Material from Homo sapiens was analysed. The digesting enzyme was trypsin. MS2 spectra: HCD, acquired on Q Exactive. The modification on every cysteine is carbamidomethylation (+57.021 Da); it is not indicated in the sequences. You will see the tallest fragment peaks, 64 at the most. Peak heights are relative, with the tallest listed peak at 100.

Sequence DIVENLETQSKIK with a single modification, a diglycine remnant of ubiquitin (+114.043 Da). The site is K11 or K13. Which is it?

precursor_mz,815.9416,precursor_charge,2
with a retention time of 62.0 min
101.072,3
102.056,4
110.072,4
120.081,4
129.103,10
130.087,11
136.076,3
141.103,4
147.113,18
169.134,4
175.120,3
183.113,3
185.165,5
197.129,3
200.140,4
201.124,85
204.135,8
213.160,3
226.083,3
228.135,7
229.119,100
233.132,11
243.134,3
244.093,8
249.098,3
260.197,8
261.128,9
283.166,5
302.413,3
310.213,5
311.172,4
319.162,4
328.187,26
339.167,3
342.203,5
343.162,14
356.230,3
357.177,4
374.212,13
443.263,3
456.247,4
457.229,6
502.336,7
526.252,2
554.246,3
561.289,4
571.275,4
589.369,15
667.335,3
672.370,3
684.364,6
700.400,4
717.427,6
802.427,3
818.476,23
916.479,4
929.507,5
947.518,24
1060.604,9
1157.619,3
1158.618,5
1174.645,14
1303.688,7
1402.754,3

DIVENLETQSK[GG]IK, with K11 as the site. There is a fit between y1 at 147.113 and y2 at 260.197 and K11, and none between y1 at 147.113 and y2 at 260.197 and K13.

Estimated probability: 90%
Marked peaks: 101.072 = imm Q | 102.056 = imm E | 129.103 = y1-H2O | 130.087 = y1-NH3 | 147.113 = y1 | 185.165 = IV-CO internal | 200.140 = NL-CO internal | 201.124 = a2 | 213.160 = IV internal | 226.083 = EN-H2O internal | 228.135 = NL internal | 229.119 = b2 | 243.134 = LE internal | 244.093 = EN internal | 260.197 = y2 | 328.187 = b3 | 339.167 = ENL-H2O internal | 342.203 = IVE internal | 343.162 = VEN internal | 356.230 = K[GG]I internal | 357.177 = ENL internal | 443.263 = SK[GG]I internal | 456.247 = IVEN internal | 457.229 = b4 | 502.336 = y3 | 554.246 = b5-NH3 | 571.275 = b5 | 589.369 = y4 | 667.335 = b6-NH3 | 684.364 = b6 | 700.400 = y5-NH3 | 717.427 = y5 | 818.476 = y6 | 929.507 = y7-H2O | 947.518 = y7 | 1060.604 = y8 | 1157.619 = y9-NH3 | 1174.645 = y9 | 1303.688 = y10 | 1402.754 = y11